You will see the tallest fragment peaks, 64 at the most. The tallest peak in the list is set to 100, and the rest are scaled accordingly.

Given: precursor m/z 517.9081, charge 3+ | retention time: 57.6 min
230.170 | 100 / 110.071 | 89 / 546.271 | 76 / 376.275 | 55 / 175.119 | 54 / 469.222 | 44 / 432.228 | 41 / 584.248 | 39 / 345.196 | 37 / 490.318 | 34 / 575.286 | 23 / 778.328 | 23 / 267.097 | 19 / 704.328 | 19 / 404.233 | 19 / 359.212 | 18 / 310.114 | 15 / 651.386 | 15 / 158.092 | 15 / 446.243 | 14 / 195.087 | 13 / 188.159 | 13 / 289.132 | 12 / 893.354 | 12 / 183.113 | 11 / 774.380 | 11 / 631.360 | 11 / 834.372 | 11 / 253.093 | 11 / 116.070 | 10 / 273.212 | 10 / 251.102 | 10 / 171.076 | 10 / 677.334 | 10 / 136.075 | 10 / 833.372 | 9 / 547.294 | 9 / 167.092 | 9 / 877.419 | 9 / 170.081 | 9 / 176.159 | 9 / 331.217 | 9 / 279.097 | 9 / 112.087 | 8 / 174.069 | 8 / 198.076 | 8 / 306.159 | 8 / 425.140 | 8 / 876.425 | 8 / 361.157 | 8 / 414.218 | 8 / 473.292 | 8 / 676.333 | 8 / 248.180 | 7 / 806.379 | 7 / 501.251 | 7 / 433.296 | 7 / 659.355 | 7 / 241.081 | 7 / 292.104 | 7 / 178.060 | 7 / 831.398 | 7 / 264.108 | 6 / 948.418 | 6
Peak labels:
230.170,intact tag
110.071,imm(H)
546.271,b_3
175.119,y_1
469.222,y_3
432.228,b_2
584.248,y_4
345.196,b_1
778.328,y_6
404.233,a_2
310.114,N[+0.9840]GH internal
158.092,y_1-NH3
195.087,GH internal
289.132,y_2-NH3
893.354,y_7
774.380,b_5
631.360,a_4
253.093,HD internal
251.102,DY-CO internal
136.075,imm(Y)
167.092,GH-CO internal
279.097,DY internal
112.087,imm(R-NH3)
306.159,y_2
425.140,N[+0.9840]GHD internal
361.157,y_5++
414.218,b_2-H2O
659.355,b_4
831.398,b_6
Peptide matches:
1. [+229.1629]-DSNIN[+0.9840]GHDYMR (prob. 0.99)
Mods: a TMT 6/10/11-plex tag on the N-terminus and deamidation on N5; Calculated monoisotopic mass: 1550.6986 Da; Intensity explained: 62%; From protein: Kinase D-interacting substrate of 220 kDa (KIDINS220, Q9ULH0)

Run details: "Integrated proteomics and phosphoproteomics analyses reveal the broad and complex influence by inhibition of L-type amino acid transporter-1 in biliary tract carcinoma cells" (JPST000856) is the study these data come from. The sample comes from Homo sapiens. Sample conditions: strain: KKU-100; material: biliary tract cancer cells; extract: whole proteome. Proteins were proteolysed with trypsin. The measurements were made on Q Exactive.